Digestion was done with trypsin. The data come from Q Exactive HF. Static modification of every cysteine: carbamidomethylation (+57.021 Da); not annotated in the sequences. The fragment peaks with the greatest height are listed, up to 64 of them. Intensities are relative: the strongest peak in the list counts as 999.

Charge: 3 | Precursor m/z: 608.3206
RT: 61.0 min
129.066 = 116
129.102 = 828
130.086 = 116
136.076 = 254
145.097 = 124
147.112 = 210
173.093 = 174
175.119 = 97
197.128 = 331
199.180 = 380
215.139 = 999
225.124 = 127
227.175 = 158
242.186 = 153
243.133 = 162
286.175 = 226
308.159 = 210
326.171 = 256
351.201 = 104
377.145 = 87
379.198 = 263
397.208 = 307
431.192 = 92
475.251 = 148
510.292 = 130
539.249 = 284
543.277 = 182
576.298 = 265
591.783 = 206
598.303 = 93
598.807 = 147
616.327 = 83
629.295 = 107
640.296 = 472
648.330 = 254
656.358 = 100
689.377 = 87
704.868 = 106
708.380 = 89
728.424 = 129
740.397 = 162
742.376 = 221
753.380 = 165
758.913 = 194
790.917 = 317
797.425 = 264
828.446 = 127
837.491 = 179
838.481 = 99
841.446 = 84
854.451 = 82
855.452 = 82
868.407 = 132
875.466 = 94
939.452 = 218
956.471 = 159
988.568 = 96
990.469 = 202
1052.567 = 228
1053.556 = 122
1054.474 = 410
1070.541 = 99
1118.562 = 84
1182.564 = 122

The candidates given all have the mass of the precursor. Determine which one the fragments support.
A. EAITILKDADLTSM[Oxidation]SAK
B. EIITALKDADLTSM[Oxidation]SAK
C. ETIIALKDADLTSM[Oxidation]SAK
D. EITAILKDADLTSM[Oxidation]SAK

Answer: D
b and y ions matched: 11 for A, 12 for B, 11 for C and 14 for D.

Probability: 0.99
Fragment assignments: 215.139 (a2), 129.102 (y1-18), 640.296 (y6), 1054.474 (y10), 199.180 (internal-IL-28), 790.917 (y15^2+), 397.208 (b4-18), 539.249 (y5), 576.298 (y6-64), 326.171 (b3-18), 648.330 (y12^2+), 1052.567 (b10-18), 286.175 (internal-ITA), 939.452 (y9), 147.112 (y1), 591.783 (y11^2+), 990.469 (y10-64), 758.913 (y15-64^2+), 173.093 (internal-TA), 753.380 (y7), 740.397 (y14^2+), 243.133 (b2), 227.175 (internal-IL), 242.186 (internal-LK), 475.251 (y5-64), 868.407 (y8), 510.292 (b5-18), 225.124 (b2-18), 145.097 (internal-TA-28), 1053.556 (b10-17), 1182.564 (y11), 130.086 (y1-17), 704.868 (y13^2+), 689.377 (y7-64), 1118.562 (y11-64), 616.327 (y12-64^2+)